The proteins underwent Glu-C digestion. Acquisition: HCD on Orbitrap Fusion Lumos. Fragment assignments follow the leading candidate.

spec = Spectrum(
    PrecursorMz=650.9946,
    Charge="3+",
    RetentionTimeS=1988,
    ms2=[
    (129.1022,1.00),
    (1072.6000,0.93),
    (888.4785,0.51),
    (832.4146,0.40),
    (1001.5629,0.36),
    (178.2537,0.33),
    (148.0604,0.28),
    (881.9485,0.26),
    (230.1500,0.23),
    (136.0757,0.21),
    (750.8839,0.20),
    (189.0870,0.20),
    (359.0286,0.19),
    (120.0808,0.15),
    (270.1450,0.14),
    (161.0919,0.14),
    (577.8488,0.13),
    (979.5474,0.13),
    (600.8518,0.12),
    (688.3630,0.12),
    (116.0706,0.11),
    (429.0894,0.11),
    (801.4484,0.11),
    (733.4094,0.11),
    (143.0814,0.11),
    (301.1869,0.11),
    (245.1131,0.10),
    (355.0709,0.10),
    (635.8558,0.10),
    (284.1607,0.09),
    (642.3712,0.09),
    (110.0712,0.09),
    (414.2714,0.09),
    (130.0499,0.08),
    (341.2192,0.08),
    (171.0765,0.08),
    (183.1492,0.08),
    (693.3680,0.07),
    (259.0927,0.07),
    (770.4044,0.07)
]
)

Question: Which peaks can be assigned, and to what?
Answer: immonium F = 120.0808; y1-H2O = 130.0499; immonium Y = 136.0757; y1 = 148.0604; a2 = 161.0919; b2-H2O = 171.0765; b2 = 189.0870; b3-H2O = 270.1450; y10²⁺ = 635.8558; y11²⁺ = 693.3680; y6 = 733.4094; y12²⁺ = 750.8839; y13²⁺ = 832.4146; y14²⁺ = 881.9485; y8 = 979.5474

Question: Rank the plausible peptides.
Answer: STVYDDYKFVTKKDLE - confident, 99%

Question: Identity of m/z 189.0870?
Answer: Ion b2 is the peak at m/z 189.0870: the first 2 residues (ST), charge 1+.

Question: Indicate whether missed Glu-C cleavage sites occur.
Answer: There are none.